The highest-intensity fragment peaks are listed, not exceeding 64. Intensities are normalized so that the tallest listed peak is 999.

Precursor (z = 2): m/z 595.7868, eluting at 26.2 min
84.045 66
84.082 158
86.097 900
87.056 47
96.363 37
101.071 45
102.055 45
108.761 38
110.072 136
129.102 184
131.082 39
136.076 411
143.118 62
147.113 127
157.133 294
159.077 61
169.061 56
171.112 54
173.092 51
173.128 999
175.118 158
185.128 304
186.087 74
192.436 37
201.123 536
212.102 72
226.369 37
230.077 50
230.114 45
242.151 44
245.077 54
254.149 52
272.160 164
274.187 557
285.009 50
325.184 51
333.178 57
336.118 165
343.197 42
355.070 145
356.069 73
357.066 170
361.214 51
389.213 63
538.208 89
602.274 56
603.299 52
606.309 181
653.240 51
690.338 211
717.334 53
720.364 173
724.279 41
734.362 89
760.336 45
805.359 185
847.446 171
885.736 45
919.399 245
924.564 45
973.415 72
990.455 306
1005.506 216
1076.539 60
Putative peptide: SLANDSDVDVR
Est. probability: 99%
Also possible: none found
Modifications: none
Molecular formula: C47H79N15O21
Monoisotopic mass: 1189.5575 Da
Error: +1.3 ppm
Explained intensity: 50%
Bond coverage: 7 of 10
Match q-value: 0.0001
Protein match: HEAT repeat-containing protein (TGGT1_315670, S7W129)
Protein positions: 744-754
Precursor neutral mass: 1189.559 Da
Peak identities:
  86.10 imm. L/I
  87.06 imm. N
  173.13 a2
  175.12 y1
  186.09 AN internal
  201.12 b2
  230.08 ND internal
  254.15 b3-H2O
  272.16 b3
  274.19 y2
  389.21 y3
  690.34 y6
  805.36 y7
  919.40 y8
  973.42 y9-NH3
  990.46 y9
Probable second peptide in the scan: IASALQGTSVDK [z=2] - y1 147.11, b2 185.13, b4 343.20, y6 606.31, y7 734.36, y8 847.45

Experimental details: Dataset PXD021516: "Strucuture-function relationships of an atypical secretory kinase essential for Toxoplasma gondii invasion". The sample originates from Toxoplasma gondii GT1. enzyme=trypsin. Recorded on Q Exactive Plus.